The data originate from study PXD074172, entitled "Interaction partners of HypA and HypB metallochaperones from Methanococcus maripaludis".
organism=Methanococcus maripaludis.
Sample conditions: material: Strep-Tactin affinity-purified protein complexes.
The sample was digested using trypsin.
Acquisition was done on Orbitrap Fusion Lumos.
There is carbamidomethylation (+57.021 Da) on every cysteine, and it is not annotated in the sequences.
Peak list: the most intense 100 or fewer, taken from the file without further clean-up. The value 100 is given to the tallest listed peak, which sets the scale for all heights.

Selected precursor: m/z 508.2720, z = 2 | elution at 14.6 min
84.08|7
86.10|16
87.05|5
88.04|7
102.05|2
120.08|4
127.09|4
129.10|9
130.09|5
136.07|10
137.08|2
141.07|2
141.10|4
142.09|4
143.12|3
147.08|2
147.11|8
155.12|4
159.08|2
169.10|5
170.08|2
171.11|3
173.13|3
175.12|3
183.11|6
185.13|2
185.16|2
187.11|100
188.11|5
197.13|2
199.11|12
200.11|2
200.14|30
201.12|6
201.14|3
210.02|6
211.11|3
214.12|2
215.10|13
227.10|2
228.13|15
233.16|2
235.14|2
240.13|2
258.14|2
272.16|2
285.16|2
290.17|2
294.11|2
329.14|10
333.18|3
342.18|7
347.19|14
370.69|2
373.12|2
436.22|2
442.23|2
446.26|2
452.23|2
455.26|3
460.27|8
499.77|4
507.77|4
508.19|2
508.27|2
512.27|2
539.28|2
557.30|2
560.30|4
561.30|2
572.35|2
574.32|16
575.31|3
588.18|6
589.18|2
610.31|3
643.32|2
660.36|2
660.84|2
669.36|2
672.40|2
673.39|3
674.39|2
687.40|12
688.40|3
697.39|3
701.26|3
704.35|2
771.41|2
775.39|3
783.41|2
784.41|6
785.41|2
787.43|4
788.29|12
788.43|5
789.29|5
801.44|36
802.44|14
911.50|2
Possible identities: {"DVNINIGE(me)K": "90%"}
Modified residues: methylation on E8
Error: -5.0 ppm
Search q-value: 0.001
Measured neutral mass: 1014.529 Da
Residues the ladder does not order: D1-V2
What each peak is: a2+ at 187.11, y7+ at 801.44, internal-NI-CO at 200.14, y5+ at 574.32, imm. L/I at 86.10, internal-NI at 228.13, y3+ at 347.19, y7+ iso1 at 802.44, b2+ at 215.10, y6+ at 687.40, b3+ at 329.14, y1-H2O+ at 129.10, y4+ at 460.27, y1+ at 147.11, a1+ at 88.04, internal-NIN at 342.18, imm. K-NH3 at 84.08, y7-NH3+ at 784.41, y1-NH3+ at 130.09, imm. N at 87.05, a2+ iso1 at 188.11, y5+ iso1 at 575.31, internal-NINI at 455.26, internal-IG-CO at 143.12, y6+ iso1 at 688.40, internal-NI-CO iso1 at 201.14, internal-IG at 171.11, y2-H2O+ at 272.16, internal-VN at 214.12, y2+ at 290.17, b4+ at 442.23, precursor++ at 508.27, internal-NIG at 285.16